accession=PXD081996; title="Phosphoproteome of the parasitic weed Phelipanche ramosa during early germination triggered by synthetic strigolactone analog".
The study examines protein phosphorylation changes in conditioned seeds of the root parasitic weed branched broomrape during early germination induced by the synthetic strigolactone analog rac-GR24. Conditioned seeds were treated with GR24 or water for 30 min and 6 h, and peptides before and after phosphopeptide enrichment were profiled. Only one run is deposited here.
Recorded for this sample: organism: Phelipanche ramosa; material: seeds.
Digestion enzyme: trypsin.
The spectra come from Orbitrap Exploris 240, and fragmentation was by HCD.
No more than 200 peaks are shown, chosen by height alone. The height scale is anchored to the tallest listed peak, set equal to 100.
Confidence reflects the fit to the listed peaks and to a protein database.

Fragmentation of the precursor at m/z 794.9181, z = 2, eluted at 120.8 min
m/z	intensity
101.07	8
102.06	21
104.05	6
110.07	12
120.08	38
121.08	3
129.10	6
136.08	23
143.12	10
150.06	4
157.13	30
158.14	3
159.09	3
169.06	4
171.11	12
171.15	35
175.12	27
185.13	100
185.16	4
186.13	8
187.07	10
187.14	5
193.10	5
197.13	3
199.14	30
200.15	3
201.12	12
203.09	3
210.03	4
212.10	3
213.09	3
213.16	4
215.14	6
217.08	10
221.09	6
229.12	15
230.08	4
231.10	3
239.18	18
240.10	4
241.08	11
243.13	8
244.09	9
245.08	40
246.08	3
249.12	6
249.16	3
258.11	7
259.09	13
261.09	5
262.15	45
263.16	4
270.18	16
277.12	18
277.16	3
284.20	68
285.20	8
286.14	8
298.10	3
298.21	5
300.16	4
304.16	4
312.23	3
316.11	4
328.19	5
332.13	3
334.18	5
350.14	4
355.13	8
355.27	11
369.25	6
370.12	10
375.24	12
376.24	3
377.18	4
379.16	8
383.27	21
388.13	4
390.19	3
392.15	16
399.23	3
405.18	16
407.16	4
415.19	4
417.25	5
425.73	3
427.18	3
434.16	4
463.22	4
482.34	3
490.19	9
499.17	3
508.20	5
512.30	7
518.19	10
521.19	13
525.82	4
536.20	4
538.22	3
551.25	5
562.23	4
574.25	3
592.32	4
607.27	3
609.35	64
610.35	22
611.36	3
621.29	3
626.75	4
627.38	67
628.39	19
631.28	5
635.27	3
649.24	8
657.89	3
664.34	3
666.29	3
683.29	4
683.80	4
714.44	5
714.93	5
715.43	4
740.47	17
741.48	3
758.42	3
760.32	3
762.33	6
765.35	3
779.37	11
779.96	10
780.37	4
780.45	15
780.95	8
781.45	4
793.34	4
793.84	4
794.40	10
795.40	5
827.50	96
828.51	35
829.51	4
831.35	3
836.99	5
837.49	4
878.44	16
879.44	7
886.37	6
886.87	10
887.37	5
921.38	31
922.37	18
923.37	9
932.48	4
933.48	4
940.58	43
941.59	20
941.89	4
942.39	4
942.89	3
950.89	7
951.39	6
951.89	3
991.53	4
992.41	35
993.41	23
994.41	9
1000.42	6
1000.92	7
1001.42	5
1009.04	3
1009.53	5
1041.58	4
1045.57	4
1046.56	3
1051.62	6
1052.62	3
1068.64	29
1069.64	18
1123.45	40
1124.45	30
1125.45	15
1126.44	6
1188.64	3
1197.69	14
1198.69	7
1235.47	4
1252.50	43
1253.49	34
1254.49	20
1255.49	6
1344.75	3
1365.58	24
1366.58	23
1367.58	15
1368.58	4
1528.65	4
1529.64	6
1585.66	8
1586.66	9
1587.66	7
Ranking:
  DEFEQISIPILER - 99%
Molecular formula: C71H113N17O24
Precursor mass error: +4.5 ppm
Intensity explained: 27%
Neutral mass: 1587.822 Da
Residues the ladder does not order: D1-E2, P9-I10
Ion assignments: y7 at 827.50 | y5 at 627.38 | y8 at 940.58 | b2 at 245.08 | immonium F at 120.08 | y7 isotope at 828.51 | y9 at 1068.64 | y1 at 175.12 | immonium E at 102.06 | y8 isotope at 941.59 | y5 isotope at 628.39 | y9 isotope at 1069.64 | y6 at 740.47 | internal FEQ at 405.18 | b3 at 392.15 | y10 at 1197.69 | b4 at 521.19 | a2 at 217.08 | immonium Q at 101.07 | y10 isotope at 1198.69 | b6 at 762.33 | y9-NH3 at 1051.62 | y3 at 417.25 | y7 2nd isotope at 829.51 | y2 at 304.16 | y9-H2O^2+ at 525.82 | b7-H2O at 831.35 | y11 at 1344.75 | y9-NH3 isotope at 1052.62 | immonium F isotope at 121.08 | b2 isotope at 246.08